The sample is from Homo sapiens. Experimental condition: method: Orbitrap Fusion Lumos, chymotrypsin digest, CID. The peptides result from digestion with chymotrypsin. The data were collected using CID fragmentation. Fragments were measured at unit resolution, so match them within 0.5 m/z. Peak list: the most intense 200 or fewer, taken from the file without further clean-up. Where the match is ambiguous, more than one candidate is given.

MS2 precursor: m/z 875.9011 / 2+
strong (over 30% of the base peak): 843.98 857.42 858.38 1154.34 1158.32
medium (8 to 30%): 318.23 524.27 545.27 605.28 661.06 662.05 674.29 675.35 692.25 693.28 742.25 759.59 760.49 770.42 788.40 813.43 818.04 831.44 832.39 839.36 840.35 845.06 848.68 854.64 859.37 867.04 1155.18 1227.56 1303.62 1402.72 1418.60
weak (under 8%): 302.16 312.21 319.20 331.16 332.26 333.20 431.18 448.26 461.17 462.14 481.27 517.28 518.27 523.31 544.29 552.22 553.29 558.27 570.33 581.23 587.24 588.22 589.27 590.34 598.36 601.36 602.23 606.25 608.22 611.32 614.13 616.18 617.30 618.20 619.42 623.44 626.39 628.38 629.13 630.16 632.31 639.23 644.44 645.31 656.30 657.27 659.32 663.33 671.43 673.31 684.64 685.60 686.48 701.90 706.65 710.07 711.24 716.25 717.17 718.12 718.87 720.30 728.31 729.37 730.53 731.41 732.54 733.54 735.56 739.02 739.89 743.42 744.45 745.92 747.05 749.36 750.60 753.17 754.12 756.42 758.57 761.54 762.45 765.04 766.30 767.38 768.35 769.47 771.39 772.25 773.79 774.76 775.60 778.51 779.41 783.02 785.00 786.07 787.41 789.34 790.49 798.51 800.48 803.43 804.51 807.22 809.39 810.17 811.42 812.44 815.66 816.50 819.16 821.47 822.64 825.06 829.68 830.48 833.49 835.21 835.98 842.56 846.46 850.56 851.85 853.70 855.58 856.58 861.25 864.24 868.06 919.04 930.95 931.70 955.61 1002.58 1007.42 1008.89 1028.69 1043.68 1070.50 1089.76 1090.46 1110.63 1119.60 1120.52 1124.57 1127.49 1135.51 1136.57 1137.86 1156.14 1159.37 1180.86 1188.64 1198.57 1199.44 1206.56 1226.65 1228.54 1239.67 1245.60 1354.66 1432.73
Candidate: SNM[+15.9949]PVAKEESVDDKW, 90%
Elemental formula: C74H115N19O28S; Precursor mass error: -0.2 ppm; Share of listed intensity explained: 7%; Cleavages seen: 7 of 14; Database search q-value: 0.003; Protein: Glutamyl aminopeptidase (ENPEP, Q07075); Position in protein: 257-271; Order not shown by the fragments: S1-M3, P4-V5, S10-D12, K14-W15
Annotation:
* 333.20 = y2
* 448.26 = y3
* 749.36 = y6
* 1007.42 = y8
* 1135.51 = y9
* 1206.56 = y10
* 1402.72 = y12
* 545.27 = b5
* 616.18 = b6
* 1303.62 = b12
* 1418.60 = b13
* 867.04 = precursor-H2O++
* 1136.57 = y9 M+1